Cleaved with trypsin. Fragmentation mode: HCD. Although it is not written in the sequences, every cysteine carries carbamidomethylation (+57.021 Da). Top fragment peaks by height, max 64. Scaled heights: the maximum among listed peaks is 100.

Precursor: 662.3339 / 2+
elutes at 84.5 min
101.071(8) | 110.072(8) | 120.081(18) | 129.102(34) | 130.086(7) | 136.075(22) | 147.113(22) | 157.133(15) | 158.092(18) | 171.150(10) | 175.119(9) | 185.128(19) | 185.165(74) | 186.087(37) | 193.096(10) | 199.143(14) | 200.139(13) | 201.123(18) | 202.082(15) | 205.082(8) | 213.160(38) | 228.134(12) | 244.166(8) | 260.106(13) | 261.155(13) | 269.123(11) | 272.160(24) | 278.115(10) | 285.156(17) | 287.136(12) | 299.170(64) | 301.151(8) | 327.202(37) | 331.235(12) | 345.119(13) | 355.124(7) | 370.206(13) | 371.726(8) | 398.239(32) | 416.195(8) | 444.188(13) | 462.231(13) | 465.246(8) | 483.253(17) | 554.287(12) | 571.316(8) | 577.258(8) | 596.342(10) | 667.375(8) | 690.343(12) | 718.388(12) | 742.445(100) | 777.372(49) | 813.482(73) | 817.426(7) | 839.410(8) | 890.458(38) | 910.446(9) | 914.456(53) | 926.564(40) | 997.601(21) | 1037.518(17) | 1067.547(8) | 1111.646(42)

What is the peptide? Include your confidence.
  ANTFLSLDTEGR (prob. 0.99)

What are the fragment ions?
  777.372 y7
  890.458 y8
  186.087 b2
  158.092 a2
  120.081 Imm-F
  1037.518 y9
  462.231 y4
  690.343 y6
  287.136 b3
  269.123 b3-H2O
  175.119 y1
  577.258 y5
  416.195 b4-H2O

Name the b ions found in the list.
b2 and b3.

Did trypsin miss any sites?
No missed cleavages.

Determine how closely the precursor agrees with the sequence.
The error is +5.0 ppm relative to the theoretical m/z of 662.3306.

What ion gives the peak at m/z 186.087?
Ion: b2. m/z: 186.087. Corresponds to the first 2 residues (AN), charge 1+.